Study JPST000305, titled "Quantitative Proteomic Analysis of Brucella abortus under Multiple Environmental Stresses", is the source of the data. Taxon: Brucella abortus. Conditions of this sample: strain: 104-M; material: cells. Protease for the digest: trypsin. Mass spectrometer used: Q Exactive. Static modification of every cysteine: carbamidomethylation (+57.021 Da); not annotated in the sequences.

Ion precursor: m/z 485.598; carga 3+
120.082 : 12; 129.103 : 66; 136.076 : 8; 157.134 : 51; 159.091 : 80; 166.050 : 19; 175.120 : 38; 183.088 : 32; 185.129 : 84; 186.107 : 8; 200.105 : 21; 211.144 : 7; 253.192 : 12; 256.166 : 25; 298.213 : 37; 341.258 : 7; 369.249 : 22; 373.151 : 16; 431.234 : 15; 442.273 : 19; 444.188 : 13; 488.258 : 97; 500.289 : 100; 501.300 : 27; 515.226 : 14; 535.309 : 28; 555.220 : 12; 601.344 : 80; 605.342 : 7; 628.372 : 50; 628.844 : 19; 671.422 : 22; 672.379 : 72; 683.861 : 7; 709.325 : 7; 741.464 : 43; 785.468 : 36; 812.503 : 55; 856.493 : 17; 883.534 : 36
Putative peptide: AQGEWAALKPVER (almost certain)
Elemental formula: C65H103N19O19; Theoretical neutral mass: 1453.7678 Da; Share of listed intensity explained: 41%; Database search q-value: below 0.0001; From protein: Betaine aldehyde dehydrogenase (betB, Q57EI0); Position in protein: 56-68; Species: Brucella abortus; Residues the ladder does not order: A1-Q2, G3-E4, P10-E12
Ion assignments:
120.082 : 12 ?; 129.103 : 66 ?; 136.076 : 8 ?; 157.134 : 51 ?; 159.091 : 80 immonium W; 166.050 : 19 ?; 175.120 : 38 y1; 183.088 : 32 ?; 185.129 : 84 ?; 186.107 : 8 ?; 200.105 : 21 b2; 211.144 : 7 ?; 253.192 : 12 ?; 256.166 : 25 internal AAL; 298.213 : 37 ?; 341.258 : 7 ?; 369.249 : 22 ?; 373.151 : 16 internal GEW; 431.234 : 15 ?; 442.273 : 19 y8^2; 444.188 : 13 internal GEWA; 488.258 : 97 ?; 500.289 : 100 y4; 501.300 : 27 ?; 515.226 : 14 ?; 535.309 : 28 y9^2; 555.220 : 12 b5-NH3; 601.344 : 80 ?; 605.342 : 7 ?; 628.372 : 50 y5; 628.844 : 19 ?; 671.422 : 22 ?; 672.379 : 72 ?; 683.861 : 7 y12-NH3^2; 709.325 : 7 ?; 741.464 : 43 y6; 785.468 : 36 ?; 812.503 : 55 y7; 856.493 : 17 ?; 883.534 : 36 y8